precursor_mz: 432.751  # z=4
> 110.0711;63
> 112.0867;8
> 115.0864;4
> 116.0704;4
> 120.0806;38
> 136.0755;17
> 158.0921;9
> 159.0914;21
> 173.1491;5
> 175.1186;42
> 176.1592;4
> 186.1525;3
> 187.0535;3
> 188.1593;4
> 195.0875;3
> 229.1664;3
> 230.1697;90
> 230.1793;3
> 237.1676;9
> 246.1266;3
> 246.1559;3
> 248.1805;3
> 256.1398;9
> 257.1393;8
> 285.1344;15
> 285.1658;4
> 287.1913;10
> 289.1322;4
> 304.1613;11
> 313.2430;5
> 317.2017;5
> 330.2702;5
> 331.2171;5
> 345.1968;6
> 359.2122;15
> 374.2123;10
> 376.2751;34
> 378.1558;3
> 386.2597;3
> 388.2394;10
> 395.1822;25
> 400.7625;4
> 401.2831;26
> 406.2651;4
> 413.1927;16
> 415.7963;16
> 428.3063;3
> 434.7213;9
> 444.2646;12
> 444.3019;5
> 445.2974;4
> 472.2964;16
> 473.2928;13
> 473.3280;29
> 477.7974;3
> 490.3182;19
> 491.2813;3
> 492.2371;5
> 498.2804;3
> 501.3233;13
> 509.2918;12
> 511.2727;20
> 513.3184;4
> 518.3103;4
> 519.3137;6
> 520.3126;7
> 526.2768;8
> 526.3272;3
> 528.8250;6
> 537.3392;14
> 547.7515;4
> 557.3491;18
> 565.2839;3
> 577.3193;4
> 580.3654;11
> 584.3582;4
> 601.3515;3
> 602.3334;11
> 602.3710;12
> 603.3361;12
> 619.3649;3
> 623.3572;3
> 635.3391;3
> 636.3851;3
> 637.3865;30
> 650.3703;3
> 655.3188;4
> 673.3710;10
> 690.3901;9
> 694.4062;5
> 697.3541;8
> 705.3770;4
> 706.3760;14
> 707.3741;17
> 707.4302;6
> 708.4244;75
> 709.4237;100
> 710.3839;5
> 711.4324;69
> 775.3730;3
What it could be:
  HFQLEQDK[+229.1629]PK[+229.1629]: high, 99%
PTMs: a TMT 6/10/11-plex tag on K8 and a TMT 6/10/11-plex tag on K10
Chemical formula: C73[13C]8H128N18[15N]2O21
Share of listed intensity explained: 30%
Bonds covered: 7 of 9
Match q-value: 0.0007
From protein: Fatty acid synthase (Fasn, P19096)
Protein positions: 1509-1518
Species: Mus musculus
Neutral mass: 1726.975 Da
Order not fixed by the main ion series: H1-F2, Q6-D7
Peak identities:
mz,ion
376.2751,y1
473.3280,y2
237.1676,y2++
415.7963,y3++
537.3392,y5++
285.1344,b2
413.1927,b3
526.2768,b4
655.3188,b5
528.8250,y5-NH3++
395.1822,b3-H2O
257.1393,a2
498.2804,a4
601.3515,int(QDK[+229.1629])
110.0711,Imm-H
120.0806,Imm-F
230.1697,whole tag

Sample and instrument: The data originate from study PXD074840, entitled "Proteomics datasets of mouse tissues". The sample was sourced from Mus musculus. The sample: strain: C57BL/6N; sex: male and female mixed in TMT set. Proteolysis: trypsin. How were the spectra acquired? On Orbitrap Exploris 240, using HCD.